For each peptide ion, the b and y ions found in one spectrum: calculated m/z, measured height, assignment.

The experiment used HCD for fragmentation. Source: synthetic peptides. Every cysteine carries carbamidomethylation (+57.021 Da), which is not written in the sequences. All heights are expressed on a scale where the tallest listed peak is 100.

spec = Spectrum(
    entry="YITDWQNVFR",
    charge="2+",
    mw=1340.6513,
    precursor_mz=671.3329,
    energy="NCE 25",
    msms=[(1065.511, 100, "y8"), (277.155, 38, "b2"), (849.437, 23, "y6"), (964.464, 22, "y7"), (663.357, 17, "y5"), (535.299, 14, "y4"), (322.187, 13, "y2"), (533.259, 12, "y8(2+)"), (378.202, 7, "b3"), (493.229, 7, "b4"), (425.222, 6, "y6(2+)"), (175.119, 5, "y1"), (421.256, 3, "y3"), (679.309, 3, "b5"), (589.801, 3, "y9(2+)"), (1178.595, 2, "y9"), (1020.479, 2, "b8"), (807.367, 1, "b6"), (921.410, 1, "b7"), (482.735, 1, "y7(2+)"), (1167.547, 1, "b9")]
)

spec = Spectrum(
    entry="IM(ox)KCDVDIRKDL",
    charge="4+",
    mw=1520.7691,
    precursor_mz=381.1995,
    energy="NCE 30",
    msms=[(322.708, 100, "y5(2+)"), (531.325, 40, "y4"), (567.285, 22, "y9(2+)"), (266.166, 19, "y4(2+)"), (470.236, 16, "y11(3+)"), (759.436, 12, "y6"), (429.756, 12, "y7(2+)"), (644.409, 9, "y5"), (132.102, 8, "y1"), (380.222, 8, "y6(2+)"), (487.269, 6, "y8(2+)"), (332.643, 5, "b5(2+)"), (631.332, 4, "y10(2+)"), (261.127, 4, "b2"), (664.279, 4, "b5"), (421.224, 3, "y10(3+)"), (247.129, 3, "y2"), (439.691, 3, "b7(2+)"), (375.224, 3, "y3"), (858.504, 3, "y7"), (973.531, 2, "y8"), (195.114, 2, "b3(2+)"), (1133.562, 1, "y9")]
)

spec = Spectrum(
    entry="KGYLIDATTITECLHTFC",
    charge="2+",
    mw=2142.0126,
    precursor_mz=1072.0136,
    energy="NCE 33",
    msms=[(179.048, 100, "y1"), (462.271, 78, "b4"), (564.224, 57, "y4"), (575.355, 44, "b5"), (349.187, 41, "b3"), (641.284, 29, "y10(2+)"), (690.382, 22, "b6"), (837.338, 19, "y6"), (761.419, 15, "b7"), (1076.599, 14, "b10"), (963.515, 12, "b9"), (326.117, 12, "y2"), (862.467, 10, "b8"), (186.124, 10, "b2"), (677.308, 9, "y5"), (909.459, 9, "b16(2+)")]
)

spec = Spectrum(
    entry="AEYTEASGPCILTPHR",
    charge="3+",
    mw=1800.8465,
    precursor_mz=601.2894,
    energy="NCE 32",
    msms=[(409.231, 100, "y3"), (623.362, 82, "y5"), (510.278, 76, "y4"), (201.087, 66, "b2"), (497.269, 35, "y8(2+)"), (736.446, 28, "y6"), (993.530, 24, "y8"), (1050.551, 22, "y9"), (175.119, 21, "y1"), (525.779, 19, "y9(2+)"), (1137.583, 19, "y10"), (569.295, 16, "y10(2+)"), (604.814, 14, "y11(2+)"), (896.477, 14, "y7"), (364.150, 11, "b3"), (1208.620, 10, "y11"), (719.859, 10, "y13(2+)"), (465.198, 9, "b4"), (669.335, 8, "y12(2+)"), (312.178, 7, "y2"), (312.185, 7, "y5(2+)"), (801.391, 6, "y14(2+)"), (205.119, 6, "y3(2+)"), (1337.663, 4, "y12"), (594.241, 3, "b5"), (448.742, 2, "y7(2+)"), (255.643, 2, "y4(2+)"), (665.278, 2, "b6"), (752.310, 1, "b7"), (1066.415, 1, "b10"), (809.331, 1, "b8"), (156.593, 1, "y2(2+)")]
)

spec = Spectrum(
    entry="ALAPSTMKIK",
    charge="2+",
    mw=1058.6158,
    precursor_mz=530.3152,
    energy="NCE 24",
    msms=[(804.465, 100, "y7"), (438.255, 79, "y8(2+)"), (402.736, 66, "y7(2+)"), (185.128, 47, "b2"), (875.502, 37, "y8"), (256.166, 31, "b3"), (147.113, 13, "y1"), (707.412, 8, "y6"), (494.797, 6, "y9(2+)"), (913.518, 5, "b9"), (260.197, 3, "y2"), (620.380, 3, "y5")]
)

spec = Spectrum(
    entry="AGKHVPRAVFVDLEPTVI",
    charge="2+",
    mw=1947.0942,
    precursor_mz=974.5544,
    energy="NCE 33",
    msms=[(1519.838, 100, "b14"), (760.423, 86, "b14(2+)"), (639.359, 67, "b12(2+)"), (429.271, 63, "y4"), (1277.711, 57, "b12"), (695.901, 40, "b13(2+)"), (493.288, 28, "b5"), (231.170, 27, "y2"), (1390.795, 17, "b13"), (746.442, 16, "b7"), (1162.684, 16, "b11"), (1455.821, 13, "y13"), (859.473, 10, "b16(2+)"), (581.846, 10, "b11(2+)"), (916.548, 8, "b9"), (909.007, 8, "b17(2+)"), (808.949, 8, "b15(2+)"), (394.220, 7, "b4"), (1063.616, 6, "b10"), (532.312, 5, "b10(2+)"), (257.161, 5, "b3"), (1554.889, 5, "y14"), (458.777, 4, "b9(2+)"), (910.525, 4, "y16(2+)"), (332.218, 4, "y3"), (786.424, 3, "y7"), (132.102, 3, "y1")]
)

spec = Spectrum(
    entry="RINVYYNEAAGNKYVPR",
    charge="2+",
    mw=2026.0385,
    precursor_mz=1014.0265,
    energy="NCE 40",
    msms=[(272.172, 100, "y2"), (175.119, 46, "y1"), (1052.516, 42, "b8"), (975.537, 33, "y9"), (1365.655, 29, "b12"), (646.367, 29, "b5"), (828.910, 27, "b14(2+)"), (809.430, 27, "b6"), (1381.686, 25, "y12"), (1544.749, 24, "y13"), (1123.553, 24, "b9"), (1194.590, 23, "b10"), (923.473, 22, "b7"), (1218.623, 20, "y11"), (534.303, 19, "y4"), (371.240, 19, "y3"), (1251.612, 19, "b11"), (483.304, 18, "b4"), (526.762, 17, "b8(2+)"), (833.463, 16, "y7"), (904.500, 14, "y8"), (1104.580, 14, "y10"), (384.235, 13, "b3"), (270.192, 13, "b2"), (878.444, 12, "b15(2+)"), (662.398, 10, "y5"), (1757.861, 9, "y15"), (1643.818, 7, "y14"), (1493.750, 7, "b13"), (776.441, 6, "y6"), (1656.813, 3, "b14")]
)

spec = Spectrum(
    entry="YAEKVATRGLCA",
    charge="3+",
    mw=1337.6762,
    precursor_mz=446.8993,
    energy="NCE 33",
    msms=[(235.108, 100, "b2"), (748.377, 93, "y7"), (847.445, 69, "y8"), (488.764, 53, "b9(2+)"), (250.086, 52, "y2"), (545.306, 50, "b10(2+)"), (677.340, 42, "y6"), (364.150, 30, "b3"), (488.274, 29, "y9(2+)"), (588.314, 25, "y11(2+)"), (591.314, 15, "b5"), (976.521, 13, "b9"), (576.292, 13, "y5"), (552.795, 11, "y10(2+)"), (460.253, 11, "b8(2+)"), (625.322, 10, "b11(2+)"), (975.540, 9, "y9"), (492.245, 8, "b4"), (662.351, 4, "b6"), (1089.605, 3, "b10")]
)

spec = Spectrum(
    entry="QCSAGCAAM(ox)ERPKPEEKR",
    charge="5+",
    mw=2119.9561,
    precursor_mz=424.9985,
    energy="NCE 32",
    msms=[(658.343, 100, "y10(2+)"), (658.352, 100, "y5"), (486.589, 99, "y12(3+)"), (462.910, 75, "y11(3+)"), (329.680, 55, "y5(2+)"), (376.129, 47, "b3"), (693.862, 43, "y11(2+)"), (175.119, 43, "y1"), (303.214, 39, "y2"), (447.166, 35, "b4"), (584.825, 32, "y9(2+)"), (729.380, 30, "y12(2+)"), (504.187, 26, "b5"), (289.096, 21, "b2"), (561.299, 20, "y4"), (439.231, 19, "y10(3+)"), (520.304, 15, "y8(2+)"), (442.253, 15, "y7(2+)"), (432.257, 15, "y3"), (883.500, 10, "y7"), (539.933, 8, "y13(3+)"), (390.219, 8, "y9(3+)"), (786.447, 3, "y6"), (347.205, 3, "y8(3+)")]
)

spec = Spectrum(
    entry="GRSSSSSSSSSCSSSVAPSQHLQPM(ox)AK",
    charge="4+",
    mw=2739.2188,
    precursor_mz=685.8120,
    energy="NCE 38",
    msms=[(576.795, 100, "y10(2+)"), (462.238, 96, "y4"), (612.314, 57, "y11(2+)"), (1152.583, 53, "y10"), (736.322, 42, "b8"), (649.290, 39, "b7"), (823.354, 33, "b9"), (910.386, 31, "b10"), (562.258, 29, "b6"), (840.440, 26, "y7"), (703.381, 21, "y6"), (997.418, 21, "b11"), (705.364, 17, "y13(2+)"), (1223.620, 17, "y11"), (218.150, 15, "y2"), (590.297, 14, "y5"), (475.226, 14, "b5"), (147.113, 13, "y1"), (748.880, 13, "y14(2+)"), (661.848, 13, "y12(2+)"), (528.269, 11, "y9(2+)"), (792.396, 10, "y15(2+)"), (1055.530, 10, "y9"), (365.185, 9, "y3"), (325.149, 9, "b7(2+)"), (872.411, 7, "y16(2+)"), (238.117, 7, "b5(2+)"), (388.194, 6, "b4"), (420.723, 6, "y7(2+)"), (368.665, 5, "b8(2+)"), (412.181, 4, "b9(2+)"), (214.130, 4, "b2"), (484.753, 3, "y8(2+)")]
)

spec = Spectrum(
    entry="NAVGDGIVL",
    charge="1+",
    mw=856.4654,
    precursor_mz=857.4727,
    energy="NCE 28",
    msms=[(627.310, 100, "b7"), (285.156, 69, "b3"), (514.226, 52, "b6"), (726.378, 34, "b8"), (186.087, 29, "b2"), (457.204, 28, "b5"), (672.393, 16, "y7"), (573.324, 14, "y6"), (342.177, 13, "b4"), (231.170, 13, "y2"), (743.430, 1, "y8"), (516.303, 1, "y5"), (344.254, 1, "y3")]
)

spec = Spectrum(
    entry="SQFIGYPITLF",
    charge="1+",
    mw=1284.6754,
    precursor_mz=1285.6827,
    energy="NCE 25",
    msms=[(590.355, 100, "y5"), (1120.604, 53, "b10"), (1007.520, 31, "b9"), (696.335, 25, "b6"), (753.418, 11, "y6"), (906.472, 9, "b8"), (363.166, 8, "b3"), (380.218, 8, "y3"), (216.098, 8, "b2"), (793.388, 8, "b7"), (923.524, 6, "y8")]
)

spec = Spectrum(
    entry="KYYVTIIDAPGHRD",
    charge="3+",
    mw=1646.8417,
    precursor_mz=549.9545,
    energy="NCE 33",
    msms=[(581.279, 100, "y5"), (291.143, 58, "y5(2+)"), (767.343, 56, "y7"), (134.045, 36, "y1"), (652.316, 35, "y6"), (484.226, 32, "y4"), (655.345, 26, "b5"), (326.662, 20, "y6(2+)"), (996.540, 18, "b8"), (880.427, 16, "y8"), (554.297, 15, "b4"), (440.717, 7, "y8(2+)"), (427.205, 7, "y3"), (384.175, 6, "y7(2+)")]
)

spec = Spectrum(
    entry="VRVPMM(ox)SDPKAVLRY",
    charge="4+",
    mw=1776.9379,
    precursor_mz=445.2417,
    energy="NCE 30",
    msms=[(423.763, 100, "y7(2+)"), (355.245, 49, "b3"), (621.372, 41, "y5"), (583.338, 31, "b5"), (598.311, 30, "y10(2+)"), (256.177, 12, "b2"), (524.793, 11, "y9(2+)"), (365.691, 11, "b6(2+)"), (749.467, 9, "y6"), (226.653, 9, "b4(2+)"), (550.335, 9, "y4"), (451.266, 9, "y3"), (375.237, 8, "y6(2+)"), (846.520, 8, "y7"), (182.081, 6, "y1"), (560.297, 5, "y14(3+)"), (663.831, 5, "y11(2+)"), (664.347, 3, "b12(2+)"), (730.374, 2, "b6"), (292.173, 2, "b5(2+)"), (409.207, 2, "b7(2+)"), (338.182, 2, "y2"), (178.126, 2, "b3(2+)"), (481.277, 1, "y8(2+)"), (466.720, 1, "b8(2+)"), (614.812, 1, "b11(2+)"), (712.357, 1, "y12(2+)"), (932.433, 1, "b8"), (410.211, 1, "b11(3+)"), (961.547, 1, "y8"), (817.406, 1, "b7"), (475.241, 1, "y12(3+)"), (321.187, 1, "y8(3+)")]
)